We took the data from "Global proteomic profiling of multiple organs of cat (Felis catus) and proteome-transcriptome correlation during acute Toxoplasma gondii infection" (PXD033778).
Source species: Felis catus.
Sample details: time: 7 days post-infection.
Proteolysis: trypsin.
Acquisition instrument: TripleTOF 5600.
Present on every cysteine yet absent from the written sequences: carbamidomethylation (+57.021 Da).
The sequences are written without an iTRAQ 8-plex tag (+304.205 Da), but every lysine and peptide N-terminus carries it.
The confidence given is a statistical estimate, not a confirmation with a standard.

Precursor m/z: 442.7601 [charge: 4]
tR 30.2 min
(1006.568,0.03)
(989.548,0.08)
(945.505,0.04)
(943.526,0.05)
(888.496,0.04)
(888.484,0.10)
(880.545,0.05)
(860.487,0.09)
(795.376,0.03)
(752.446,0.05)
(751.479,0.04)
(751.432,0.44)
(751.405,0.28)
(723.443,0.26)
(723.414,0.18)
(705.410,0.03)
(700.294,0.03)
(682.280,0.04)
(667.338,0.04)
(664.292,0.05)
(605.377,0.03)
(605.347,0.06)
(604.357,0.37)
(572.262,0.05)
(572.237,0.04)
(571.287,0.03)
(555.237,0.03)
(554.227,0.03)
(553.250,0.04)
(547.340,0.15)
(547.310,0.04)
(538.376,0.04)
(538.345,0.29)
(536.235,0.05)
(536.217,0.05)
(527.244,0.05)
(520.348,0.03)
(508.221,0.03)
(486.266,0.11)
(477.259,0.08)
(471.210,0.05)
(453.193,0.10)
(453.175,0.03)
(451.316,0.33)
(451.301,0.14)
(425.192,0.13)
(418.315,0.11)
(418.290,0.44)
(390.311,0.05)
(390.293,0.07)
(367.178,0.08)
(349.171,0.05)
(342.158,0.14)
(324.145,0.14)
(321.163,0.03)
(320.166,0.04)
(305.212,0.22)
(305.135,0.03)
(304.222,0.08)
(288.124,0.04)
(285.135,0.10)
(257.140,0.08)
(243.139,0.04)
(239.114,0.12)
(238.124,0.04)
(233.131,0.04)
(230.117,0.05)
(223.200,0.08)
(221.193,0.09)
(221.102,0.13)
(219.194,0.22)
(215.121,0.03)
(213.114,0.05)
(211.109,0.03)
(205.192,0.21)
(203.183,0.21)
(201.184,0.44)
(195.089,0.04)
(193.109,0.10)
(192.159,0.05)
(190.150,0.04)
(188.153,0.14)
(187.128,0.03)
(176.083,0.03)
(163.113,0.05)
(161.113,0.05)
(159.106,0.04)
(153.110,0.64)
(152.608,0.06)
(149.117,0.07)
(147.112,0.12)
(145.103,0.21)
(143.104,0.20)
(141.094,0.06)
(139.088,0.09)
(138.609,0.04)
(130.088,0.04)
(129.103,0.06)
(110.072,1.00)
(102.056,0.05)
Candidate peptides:
#1 LEGFHTQISK | 0.99
Modifications: only the fixed ones | Formula: C66[13C]14H130N20[15N]2O22 | Calculated mass: 1767.0140 Da | Precursor mass error: -1.6 ppm | Share of listed intensity explained: 34% | Bond coverage: 8 of 9 | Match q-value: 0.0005 | Taxon: Felis catus | Neutral mass: 1767.011 Da | Residues whose order the peaks leave open: Q7-I8
Marked peaks:
102.056	Imm-E
110.072	Imm-H
305.212	intact tag
418.290	b1
451.316	y1
486.266	b6-H2O 2+
520.348	y2-H2O
538.345	y2
547.340	b2
604.357	b3
751.432	b4
860.487	a5
880.545	y5
888.484	b5
989.548	b6